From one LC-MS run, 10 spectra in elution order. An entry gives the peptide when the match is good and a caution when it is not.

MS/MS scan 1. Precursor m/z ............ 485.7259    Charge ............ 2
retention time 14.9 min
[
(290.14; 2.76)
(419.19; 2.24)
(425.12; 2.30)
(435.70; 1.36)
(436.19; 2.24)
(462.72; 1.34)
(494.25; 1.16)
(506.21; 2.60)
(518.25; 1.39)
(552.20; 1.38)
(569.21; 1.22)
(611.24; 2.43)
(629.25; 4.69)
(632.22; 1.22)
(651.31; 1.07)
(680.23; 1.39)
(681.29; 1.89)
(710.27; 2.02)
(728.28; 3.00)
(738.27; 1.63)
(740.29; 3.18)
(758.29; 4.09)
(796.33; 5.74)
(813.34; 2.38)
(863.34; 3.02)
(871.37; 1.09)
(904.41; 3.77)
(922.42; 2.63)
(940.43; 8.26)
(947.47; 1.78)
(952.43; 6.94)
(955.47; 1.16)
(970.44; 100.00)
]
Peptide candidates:
- VIESVEDR + an aluminium ion in place of three protons (+23.958 Da) (site open): 0.40
- another sequence or form: 0.60
Interpreted peaks:
290.14 y2
419.19 y3
436.19 y7++
518.25 y4
681.29 b6
740.29 y6-H2O
758.29 y6
796.33 b7
871.37 y7
970.44 parent

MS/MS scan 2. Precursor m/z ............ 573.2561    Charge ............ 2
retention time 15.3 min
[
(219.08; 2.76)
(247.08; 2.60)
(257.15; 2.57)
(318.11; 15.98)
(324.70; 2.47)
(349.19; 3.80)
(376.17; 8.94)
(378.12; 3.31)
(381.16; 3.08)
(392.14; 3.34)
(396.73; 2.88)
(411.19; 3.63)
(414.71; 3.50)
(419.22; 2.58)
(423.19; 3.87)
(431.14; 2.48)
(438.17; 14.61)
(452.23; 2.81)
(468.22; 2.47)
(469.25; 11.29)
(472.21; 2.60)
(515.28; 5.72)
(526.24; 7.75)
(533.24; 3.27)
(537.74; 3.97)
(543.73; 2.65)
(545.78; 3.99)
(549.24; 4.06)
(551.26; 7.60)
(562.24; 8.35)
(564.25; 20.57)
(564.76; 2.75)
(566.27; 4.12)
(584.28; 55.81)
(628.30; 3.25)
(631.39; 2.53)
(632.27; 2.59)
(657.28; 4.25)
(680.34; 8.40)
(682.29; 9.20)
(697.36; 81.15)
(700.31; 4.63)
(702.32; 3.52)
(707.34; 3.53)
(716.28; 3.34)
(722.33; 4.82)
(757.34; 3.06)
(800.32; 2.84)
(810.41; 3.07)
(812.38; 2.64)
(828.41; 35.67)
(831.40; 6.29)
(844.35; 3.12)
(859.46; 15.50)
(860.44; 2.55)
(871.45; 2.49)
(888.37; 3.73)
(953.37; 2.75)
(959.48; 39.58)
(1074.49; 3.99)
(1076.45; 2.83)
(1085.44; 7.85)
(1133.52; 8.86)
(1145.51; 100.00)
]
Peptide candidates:
- ADMMIDGHQK: 0.99
Monoisotopic mass: 1144.5005 Da
Precursor error: -2.5 ppm
Interpreted peaks:
318.11 b3
349.19 y6++
378.12 internal DMM
414.71 y7++
431.14 b4-H2O
438.17 internal DGHQ
452.23 y4-NH3
469.25 y4
537.74 y9++
562.24 b5
564.25 parent-H2O++
566.27 y5-H2O
584.28 y5
680.34 y6-NH3
697.36 y6
716.28 b7-H2O
828.41 y7
1074.49 y9
1145.51 parent

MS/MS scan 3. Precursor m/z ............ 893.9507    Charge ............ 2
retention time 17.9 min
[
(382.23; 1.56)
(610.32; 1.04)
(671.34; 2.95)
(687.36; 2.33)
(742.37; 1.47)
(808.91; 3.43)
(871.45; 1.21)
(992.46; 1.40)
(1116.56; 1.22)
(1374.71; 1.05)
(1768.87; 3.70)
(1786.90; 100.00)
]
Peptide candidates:
- AVNEPVK(+57.02)SYAPNSPEK: 0.40
- another sequence or form: 0.60
Interpreted peaks:
610.32 b6
671.34 y6
687.36 y12++
742.37 y7
808.91 y14++
992.46 y9
1116.56 b10
1786.90 parent

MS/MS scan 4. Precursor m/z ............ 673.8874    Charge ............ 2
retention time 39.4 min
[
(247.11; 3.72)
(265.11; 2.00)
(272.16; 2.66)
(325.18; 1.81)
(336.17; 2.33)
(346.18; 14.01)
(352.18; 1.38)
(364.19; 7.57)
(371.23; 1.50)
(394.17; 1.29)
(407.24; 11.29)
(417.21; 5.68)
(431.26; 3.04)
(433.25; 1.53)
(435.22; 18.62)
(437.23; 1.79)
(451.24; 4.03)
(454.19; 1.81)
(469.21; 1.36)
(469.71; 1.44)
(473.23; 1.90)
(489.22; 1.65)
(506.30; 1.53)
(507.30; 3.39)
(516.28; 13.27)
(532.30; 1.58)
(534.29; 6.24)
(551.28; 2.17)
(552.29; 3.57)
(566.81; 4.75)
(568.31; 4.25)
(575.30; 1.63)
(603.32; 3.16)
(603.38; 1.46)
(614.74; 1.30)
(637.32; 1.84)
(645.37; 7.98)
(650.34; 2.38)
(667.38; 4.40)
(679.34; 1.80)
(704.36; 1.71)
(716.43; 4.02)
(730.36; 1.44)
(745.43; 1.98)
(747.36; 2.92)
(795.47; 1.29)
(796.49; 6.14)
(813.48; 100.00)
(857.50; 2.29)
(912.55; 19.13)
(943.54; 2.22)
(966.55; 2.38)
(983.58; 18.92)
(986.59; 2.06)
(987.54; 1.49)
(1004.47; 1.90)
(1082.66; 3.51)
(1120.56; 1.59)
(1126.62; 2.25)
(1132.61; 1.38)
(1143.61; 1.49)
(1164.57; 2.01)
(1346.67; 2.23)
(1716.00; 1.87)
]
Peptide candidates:
- YTVAVPALTNAVK: 0.99
Monoisotopic mass: 1345.7606 Da
Precursor error: -0.2 ppm
Interpreted peaks:
247.11 b2-H2O
346.18 b3-H2O
364.19 b3
371.23 internal TVAV
407.24 y8++
417.21 b4-H2O
431.26 y4
435.22 b4
506.30 a5
516.28 b5-H2O
532.30 y5
534.29 b5
568.31 internal PALTNA
716.43 y7
795.47 y8-H2O
813.48 y8
912.55 y9
966.55 y10-NH3
983.58 y10
1082.66 y11

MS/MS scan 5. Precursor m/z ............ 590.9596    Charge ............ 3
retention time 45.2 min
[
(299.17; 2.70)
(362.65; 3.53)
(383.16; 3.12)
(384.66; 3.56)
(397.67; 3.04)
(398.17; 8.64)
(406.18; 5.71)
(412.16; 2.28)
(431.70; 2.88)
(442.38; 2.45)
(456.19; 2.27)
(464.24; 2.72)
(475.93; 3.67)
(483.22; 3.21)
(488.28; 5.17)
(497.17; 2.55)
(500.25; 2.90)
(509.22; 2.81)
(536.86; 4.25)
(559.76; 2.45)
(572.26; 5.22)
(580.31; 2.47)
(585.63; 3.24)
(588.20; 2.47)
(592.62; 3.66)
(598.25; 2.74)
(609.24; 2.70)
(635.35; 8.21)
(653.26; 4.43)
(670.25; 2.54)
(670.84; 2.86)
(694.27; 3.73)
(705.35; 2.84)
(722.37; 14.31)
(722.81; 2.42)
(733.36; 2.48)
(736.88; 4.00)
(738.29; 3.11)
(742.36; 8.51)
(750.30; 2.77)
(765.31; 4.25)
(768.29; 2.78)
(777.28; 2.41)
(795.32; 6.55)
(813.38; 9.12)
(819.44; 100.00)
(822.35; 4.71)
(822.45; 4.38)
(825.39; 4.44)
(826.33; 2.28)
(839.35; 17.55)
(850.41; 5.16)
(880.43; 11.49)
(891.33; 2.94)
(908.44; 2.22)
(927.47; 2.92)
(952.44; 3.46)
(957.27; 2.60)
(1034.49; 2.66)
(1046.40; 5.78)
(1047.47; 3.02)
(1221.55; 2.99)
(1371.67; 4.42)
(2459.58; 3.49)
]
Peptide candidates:
- GSVGTDLNAIPSFAIER + an aluminium ion in place of three protons (+23.958 Da) (site open): 0.40
- another sequence or form: 0.60
Interpreted peaks:
299.17 internal LNA
488.28 y4
635.35 y5
705.35 y6-NH3
722.37 y6
750.30 b8-H2O
768.29 b8
819.44 y7
839.35 b9
952.44 b10

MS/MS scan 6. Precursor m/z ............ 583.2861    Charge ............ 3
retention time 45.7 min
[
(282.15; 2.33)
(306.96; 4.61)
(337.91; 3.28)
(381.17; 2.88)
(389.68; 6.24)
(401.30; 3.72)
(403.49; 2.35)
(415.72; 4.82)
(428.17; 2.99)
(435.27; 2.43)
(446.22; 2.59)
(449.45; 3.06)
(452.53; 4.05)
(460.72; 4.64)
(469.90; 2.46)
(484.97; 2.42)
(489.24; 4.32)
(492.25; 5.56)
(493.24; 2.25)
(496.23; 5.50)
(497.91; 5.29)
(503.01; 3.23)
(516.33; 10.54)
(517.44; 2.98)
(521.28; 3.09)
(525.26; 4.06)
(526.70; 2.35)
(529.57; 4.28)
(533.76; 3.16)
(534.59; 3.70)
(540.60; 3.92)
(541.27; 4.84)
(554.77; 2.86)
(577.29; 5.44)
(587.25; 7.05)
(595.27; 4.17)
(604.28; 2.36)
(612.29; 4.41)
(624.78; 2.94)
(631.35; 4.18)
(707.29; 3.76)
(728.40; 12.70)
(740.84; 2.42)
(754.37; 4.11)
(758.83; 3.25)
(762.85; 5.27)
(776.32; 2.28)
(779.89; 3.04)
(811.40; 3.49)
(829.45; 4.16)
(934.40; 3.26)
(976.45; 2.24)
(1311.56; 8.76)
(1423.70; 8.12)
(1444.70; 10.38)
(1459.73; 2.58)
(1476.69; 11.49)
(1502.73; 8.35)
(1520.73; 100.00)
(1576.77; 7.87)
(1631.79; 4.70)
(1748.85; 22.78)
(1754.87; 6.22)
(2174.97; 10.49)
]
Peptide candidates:
- AGVPLSDGAITPDDILR + a calcium ion in place of two protons (+37.947 Da) (site open): 0.40
- another sequence or form: 0.60
Interpreted peaks:
401.30 y3
516.33 y4
540.60 y15+++
577.29 parent-H2O+++
612.29 y11++
631.35 y5
728.40 y6
829.45 y7
1423.70 y13
1502.73 y14-H2O
1520.73 y14

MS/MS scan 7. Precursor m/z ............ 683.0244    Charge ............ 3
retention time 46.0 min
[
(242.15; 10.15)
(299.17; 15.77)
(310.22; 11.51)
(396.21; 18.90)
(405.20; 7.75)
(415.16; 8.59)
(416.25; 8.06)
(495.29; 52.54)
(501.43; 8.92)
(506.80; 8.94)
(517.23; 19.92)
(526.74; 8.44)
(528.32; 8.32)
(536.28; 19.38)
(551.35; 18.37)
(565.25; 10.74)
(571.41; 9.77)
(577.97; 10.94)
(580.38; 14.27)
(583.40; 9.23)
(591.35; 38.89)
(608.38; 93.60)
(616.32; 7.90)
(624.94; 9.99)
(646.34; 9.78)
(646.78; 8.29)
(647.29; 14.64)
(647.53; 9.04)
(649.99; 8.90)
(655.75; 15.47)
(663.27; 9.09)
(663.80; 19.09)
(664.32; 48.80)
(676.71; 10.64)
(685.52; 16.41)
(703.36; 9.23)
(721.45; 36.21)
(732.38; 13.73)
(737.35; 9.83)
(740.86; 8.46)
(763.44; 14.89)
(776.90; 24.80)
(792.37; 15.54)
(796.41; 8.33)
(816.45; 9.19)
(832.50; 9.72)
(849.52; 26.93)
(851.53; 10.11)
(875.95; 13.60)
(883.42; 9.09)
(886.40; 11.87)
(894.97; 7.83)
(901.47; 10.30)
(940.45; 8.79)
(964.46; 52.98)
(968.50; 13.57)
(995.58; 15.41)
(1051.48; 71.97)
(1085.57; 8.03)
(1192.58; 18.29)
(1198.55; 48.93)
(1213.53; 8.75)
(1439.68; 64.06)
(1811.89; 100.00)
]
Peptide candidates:
- LNAPVIIQFSN(+0.98)GGAQFNAGK: 0.80
- another sequence or form: 0.20
Interpreted peaks:
242.15 internal IQ
299.17 b3
495.29 b5
536.28 y5
551.35 internal PVIIQ
580.38 a6
591.35 b6-NH3
608.38 b6
663.80 y13++
721.45 b7
776.90 y15++
832.50 b8-NH3
849.52 b8
901.47 y18-H2O++
964.46 y10
1051.48 y11
1198.55 y12
1439.68 y14

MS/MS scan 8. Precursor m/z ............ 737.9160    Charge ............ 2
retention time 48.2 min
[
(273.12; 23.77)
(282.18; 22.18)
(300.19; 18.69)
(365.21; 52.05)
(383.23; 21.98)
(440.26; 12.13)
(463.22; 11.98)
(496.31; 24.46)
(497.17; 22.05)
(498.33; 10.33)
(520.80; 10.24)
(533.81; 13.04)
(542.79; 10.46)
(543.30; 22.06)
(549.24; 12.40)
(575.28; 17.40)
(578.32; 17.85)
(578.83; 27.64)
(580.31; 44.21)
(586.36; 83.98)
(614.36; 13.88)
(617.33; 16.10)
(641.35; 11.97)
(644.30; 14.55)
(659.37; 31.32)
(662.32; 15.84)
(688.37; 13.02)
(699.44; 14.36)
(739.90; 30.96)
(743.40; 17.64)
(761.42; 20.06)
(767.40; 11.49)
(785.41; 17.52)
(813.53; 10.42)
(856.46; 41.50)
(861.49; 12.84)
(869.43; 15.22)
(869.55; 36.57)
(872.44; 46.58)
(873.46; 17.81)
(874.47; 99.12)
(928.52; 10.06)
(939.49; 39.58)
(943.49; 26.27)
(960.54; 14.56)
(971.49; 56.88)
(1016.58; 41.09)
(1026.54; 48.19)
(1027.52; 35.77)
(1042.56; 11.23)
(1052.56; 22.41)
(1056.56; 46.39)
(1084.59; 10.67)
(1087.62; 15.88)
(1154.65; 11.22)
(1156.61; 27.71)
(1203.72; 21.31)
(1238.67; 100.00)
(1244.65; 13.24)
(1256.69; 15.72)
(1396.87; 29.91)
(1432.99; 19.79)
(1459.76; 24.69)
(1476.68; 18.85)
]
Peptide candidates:
- IVSPVYTNPIATIS: 0.80
- another sequence or form: 0.20
Interpreted peaks:
282.18 b3-H2O
300.19 b3
383.23 internal VSPV
496.31 b5
575.28 internal PVYTN
659.37 b6
856.46 b8-H2O
874.47 b8
1084.59 b10
1238.67 b12-H2O
1244.65 y12-H2O
1256.69 b12

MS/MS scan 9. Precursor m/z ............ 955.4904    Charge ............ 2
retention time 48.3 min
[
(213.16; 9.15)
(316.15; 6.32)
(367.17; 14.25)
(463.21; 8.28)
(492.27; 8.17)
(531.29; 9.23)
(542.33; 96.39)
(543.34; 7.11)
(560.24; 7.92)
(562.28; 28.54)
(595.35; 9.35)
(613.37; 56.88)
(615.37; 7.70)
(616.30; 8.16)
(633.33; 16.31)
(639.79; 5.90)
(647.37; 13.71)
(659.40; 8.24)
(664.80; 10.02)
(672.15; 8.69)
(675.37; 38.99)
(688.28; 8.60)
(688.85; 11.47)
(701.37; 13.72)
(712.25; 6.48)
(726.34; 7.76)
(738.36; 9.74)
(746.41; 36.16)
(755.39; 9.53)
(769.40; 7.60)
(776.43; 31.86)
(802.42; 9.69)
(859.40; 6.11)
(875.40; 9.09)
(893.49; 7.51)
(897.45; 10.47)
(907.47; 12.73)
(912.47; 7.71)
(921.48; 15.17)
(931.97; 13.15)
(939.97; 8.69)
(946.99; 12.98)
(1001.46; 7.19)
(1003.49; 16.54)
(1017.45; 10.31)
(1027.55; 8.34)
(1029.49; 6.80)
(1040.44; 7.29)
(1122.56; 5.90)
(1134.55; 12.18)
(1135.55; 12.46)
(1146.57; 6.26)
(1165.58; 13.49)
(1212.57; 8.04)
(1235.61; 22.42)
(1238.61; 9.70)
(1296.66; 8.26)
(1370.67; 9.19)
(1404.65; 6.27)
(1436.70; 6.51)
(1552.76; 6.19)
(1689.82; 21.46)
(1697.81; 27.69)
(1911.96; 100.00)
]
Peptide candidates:
- VIFSDLAEQMYAPNAIK: 0.99
Monoisotopic mass: 1908.9655 Da
Precursor error: +0.4 ppm
Interpreted peaks:
213.16 b2
542.33 y5
562.28 b5
613.37 y6
647.37 a6
675.37 b6
746.41 b7
776.43 y7
897.45 y16-NH3++
907.47 y8
1134.55 b10
1135.55 b10 iso1
1146.57 y10-H2O
1235.61 y11
1697.81 y15

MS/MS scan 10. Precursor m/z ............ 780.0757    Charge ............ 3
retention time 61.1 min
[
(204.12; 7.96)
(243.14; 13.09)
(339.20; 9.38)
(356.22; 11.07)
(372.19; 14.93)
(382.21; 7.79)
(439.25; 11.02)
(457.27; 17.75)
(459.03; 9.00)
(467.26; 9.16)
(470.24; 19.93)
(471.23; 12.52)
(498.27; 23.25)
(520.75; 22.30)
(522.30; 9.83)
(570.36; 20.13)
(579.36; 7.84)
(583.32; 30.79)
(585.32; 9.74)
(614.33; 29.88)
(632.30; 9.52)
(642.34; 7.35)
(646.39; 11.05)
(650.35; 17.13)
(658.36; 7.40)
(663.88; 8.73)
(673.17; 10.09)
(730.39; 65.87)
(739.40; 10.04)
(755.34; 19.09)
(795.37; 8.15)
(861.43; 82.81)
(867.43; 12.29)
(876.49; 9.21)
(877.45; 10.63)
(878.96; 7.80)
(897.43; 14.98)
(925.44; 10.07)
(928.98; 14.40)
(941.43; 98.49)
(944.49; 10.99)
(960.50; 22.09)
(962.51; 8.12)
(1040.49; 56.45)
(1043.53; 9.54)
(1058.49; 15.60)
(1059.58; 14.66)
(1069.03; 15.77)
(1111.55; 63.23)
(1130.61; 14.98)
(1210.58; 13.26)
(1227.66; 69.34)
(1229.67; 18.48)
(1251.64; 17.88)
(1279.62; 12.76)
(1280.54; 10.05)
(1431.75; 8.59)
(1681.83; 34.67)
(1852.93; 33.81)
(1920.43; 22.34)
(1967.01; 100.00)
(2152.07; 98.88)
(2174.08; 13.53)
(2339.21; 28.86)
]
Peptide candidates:
- SVGQITAFDVAPAVVMFLGEHK and a sodium ion in place of a proton (+21.982 Da), position not fixed by the fragments: 0.90
Interpreted peaks:
339.20 internal VAPA
372.19 b4
467.26 b5-H2O
470.24 y4
583.32 y5
614.33 y11++
730.39 y6
861.43 y7
941.43 b9
960.50 y8
1040.49 b10
1059.58 y9
1111.55 b11
1130.61 y10
1227.66 y11
1251.64 a13
1279.62 b13
1681.83 y15
1967.01 y18
2152.07 y20
2174.08 b21-H2O

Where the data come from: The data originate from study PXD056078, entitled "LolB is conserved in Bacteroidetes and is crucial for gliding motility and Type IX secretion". The sample material stems from Flavobacterium johnsoniae. Digestion: trypsin. The instrument in this experiment was timsTOF Pro.